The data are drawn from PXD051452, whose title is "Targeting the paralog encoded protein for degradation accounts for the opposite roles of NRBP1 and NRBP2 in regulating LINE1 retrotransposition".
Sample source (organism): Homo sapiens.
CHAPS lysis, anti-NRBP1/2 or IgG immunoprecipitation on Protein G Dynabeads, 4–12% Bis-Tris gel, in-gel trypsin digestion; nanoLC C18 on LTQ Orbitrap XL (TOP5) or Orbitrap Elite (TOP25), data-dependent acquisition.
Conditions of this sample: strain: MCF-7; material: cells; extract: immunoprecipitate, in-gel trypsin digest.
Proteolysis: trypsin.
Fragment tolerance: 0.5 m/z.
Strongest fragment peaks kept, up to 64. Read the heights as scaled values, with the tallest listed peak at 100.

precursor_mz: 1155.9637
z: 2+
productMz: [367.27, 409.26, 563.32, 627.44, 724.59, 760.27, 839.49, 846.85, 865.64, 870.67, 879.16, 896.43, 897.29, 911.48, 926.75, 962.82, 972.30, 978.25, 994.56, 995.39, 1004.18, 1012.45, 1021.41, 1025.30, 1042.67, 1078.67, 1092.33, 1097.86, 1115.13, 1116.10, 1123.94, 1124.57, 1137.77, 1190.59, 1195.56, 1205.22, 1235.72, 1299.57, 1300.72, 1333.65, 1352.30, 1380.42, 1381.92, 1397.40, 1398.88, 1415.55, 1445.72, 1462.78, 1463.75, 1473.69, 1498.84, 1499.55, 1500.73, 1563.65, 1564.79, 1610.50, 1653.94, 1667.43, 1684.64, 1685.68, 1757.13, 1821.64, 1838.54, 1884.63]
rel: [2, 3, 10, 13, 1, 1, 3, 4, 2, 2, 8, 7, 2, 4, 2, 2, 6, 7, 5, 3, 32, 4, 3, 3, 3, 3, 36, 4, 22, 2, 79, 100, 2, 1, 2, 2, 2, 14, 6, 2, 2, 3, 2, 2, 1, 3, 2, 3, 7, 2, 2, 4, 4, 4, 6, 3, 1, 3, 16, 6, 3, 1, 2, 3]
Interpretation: [Acetyl]-M[Oxidation]DGEEKTYGGC[Carbamidomethyl]EGPDAM[Oxidation]YVK
Probability correct: 0.99
Other contenders: none
Modified residues: acetylation on the N-terminus, oxidation on M1, carbamidomethylation on C11 and oxidation on M17 | Calculated monoisotopic mass: 2309.9127 Da | Precursor mass error: +0.1 ppm | Intensity explained: 23% | Bond coverage: 7 of 19 | Protein match: Elongin-C (ELOC, Q15369) | Residues: 1-20 | Neutral mass: 2309.913 Da
Fragment ions:
409.26 y(3)
627.44 y(5)
839.49 y(7)
896.43 y(8)
1299.57 y(12)
1563.65 y(14)
1004.18 y(18)²⁺
1012.45 b(8)
1415.55 b(12)
1684.64 b(15)
1884.63 b(17)-H2O
897.29 y(8) iso1
1300.72 y(12) iso1
1685.68 b(15) iso1